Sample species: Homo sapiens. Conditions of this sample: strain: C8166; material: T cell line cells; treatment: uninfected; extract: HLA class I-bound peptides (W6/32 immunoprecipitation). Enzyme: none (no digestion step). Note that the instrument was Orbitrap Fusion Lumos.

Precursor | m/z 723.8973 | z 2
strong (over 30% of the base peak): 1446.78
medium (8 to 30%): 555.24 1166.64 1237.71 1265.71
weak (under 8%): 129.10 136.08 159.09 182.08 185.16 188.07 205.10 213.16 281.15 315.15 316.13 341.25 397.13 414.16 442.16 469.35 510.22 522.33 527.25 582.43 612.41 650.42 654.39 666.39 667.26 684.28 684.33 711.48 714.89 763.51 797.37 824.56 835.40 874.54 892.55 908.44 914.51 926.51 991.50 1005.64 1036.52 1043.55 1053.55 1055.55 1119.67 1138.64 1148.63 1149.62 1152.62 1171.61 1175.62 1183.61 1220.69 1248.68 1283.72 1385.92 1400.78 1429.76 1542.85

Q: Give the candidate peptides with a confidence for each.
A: (pyro)-QTDNLELKKLVY [0.99]

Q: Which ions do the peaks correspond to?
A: imm(Y) 136.08, y1 182.08, y2 281.15, int. KLV 341.25, a4 414.16, b4 442.16, int. KKLV 469.35, y4 522.33, a5 527.25, b5 555.24, y5 650.42, b6-NH3 667.26, b6 684.28, precursor-H2O 2+ 714.89, y6 763.51, b7 797.37, y7-H2O 874.54, y7 892.55, b8-NH3 908.44, y8 1005.64, b9-NH3 1036.52, b9 1053.55, y9 1119.67, a10 1138.64, b10-H2O 1148.63, b10-NH3 1149.62, b10 1166.64, a11 1237.71, b11-NH3 1248.68, b11 1265.71, precursor 1446.78

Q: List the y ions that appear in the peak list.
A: y1, y2, y4, y5, y6, y7, y8 and y9.

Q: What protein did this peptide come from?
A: AP-1 complex subunit beta-1 (AP1B1, Q10567), residues 59 to 70 (other genes whose proteins hold it: 1).

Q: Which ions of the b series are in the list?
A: b4, b5, b6, b7, b9, b10 and b11.